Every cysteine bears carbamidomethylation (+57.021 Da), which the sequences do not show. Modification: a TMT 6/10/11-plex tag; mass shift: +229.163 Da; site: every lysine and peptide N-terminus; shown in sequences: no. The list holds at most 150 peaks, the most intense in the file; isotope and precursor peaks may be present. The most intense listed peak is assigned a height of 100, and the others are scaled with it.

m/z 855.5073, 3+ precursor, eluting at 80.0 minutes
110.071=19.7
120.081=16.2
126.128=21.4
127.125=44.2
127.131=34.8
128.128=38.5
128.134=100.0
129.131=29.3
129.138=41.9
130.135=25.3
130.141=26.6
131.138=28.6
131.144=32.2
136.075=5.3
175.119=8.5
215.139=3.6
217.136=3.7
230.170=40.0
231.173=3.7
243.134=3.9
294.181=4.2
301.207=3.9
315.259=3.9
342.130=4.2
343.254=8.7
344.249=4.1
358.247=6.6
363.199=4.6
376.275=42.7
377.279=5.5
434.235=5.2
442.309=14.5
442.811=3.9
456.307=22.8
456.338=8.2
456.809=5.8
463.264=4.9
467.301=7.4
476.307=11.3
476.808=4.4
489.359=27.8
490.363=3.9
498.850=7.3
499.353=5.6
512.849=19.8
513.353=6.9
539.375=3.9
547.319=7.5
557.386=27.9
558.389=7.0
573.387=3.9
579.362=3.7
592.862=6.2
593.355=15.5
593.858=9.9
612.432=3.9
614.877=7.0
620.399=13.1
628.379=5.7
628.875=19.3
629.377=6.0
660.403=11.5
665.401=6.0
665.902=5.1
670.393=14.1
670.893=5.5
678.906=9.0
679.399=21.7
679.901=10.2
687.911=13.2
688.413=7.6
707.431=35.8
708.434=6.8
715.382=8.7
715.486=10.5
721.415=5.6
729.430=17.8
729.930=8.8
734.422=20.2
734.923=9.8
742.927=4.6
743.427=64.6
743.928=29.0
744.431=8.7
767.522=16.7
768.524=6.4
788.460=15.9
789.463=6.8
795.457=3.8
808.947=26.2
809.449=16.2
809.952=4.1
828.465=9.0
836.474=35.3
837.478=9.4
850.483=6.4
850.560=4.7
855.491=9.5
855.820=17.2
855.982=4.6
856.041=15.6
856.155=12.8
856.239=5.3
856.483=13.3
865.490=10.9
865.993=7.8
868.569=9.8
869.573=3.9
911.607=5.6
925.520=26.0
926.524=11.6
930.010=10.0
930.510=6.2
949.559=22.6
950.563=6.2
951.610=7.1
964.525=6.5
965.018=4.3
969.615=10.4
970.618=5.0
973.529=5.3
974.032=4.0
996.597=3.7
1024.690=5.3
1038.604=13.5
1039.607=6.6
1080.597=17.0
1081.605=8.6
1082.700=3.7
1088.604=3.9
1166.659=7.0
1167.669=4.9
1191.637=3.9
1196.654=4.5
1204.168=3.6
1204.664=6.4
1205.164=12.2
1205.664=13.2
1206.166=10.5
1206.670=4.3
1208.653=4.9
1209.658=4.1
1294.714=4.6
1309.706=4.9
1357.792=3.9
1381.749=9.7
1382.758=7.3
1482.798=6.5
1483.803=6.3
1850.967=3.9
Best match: LLTPITTLTSQQIHQILASTR - confident, 99%
Mods: only the fixed ones
Formula: C111[13C]4H199N30[15N]O34
Precursor error: +3.9 ppm
Bond coverage: 18 of 20
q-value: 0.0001
Source protein: Collagen alpha-3(VI) chain (Col6a3, E9PWQ3)
Position in protein: 1401-1421
Neutral mass: 2563.500 Da
Labelled peaks:
mz,ion
128.134,tag reporter
127.125,tag reporter
129.138,tag reporter
230.170,cleaved tag
128.128,tag reporter
127.131,tag reporter
131.144,tag reporter
129.131,tag reporter
131.138,tag reporter
557.386,b3
130.141,tag reporter
925.520,y8
130.135,tag reporter
126.128,tag reporter
110.071,immonium H
767.522,b5
788.460,y7
1038.604,y9
926.524,y8 isotope
660.403,y6
969.615,b7
868.569,b6
1381.749,y12
343.254,b1
175.119,y1
456.338,b2
547.319,y5
1382.758,y12 isotope
951.610,b7-H2O
1166.659,y10
558.389,b3 isotope
789.463,y7 isotope
1039.607,y9 isotope
1482.798,y13
768.524,b5 isotope
1483.803,y13 isotope
434.235,y4
970.618,b7 isotope
463.264,y8 2+
1167.669,y10 isotope
850.560,b6-H2O
1294.714,y11
363.199,y3
539.375,b3-H2O
869.573,b6 isotope
315.259,a1
231.173,cleaved tag isotope
1082.700,b8

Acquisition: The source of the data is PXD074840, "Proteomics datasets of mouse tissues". Sample origin: Mus musculus. Conditions of this sample: strain: C57BL/6N; sex: male and female mixed in TMT set. Digested with trypsin. Fragmentation was carried out by HCD, with Orbitrap Exploris 240 as the instrument.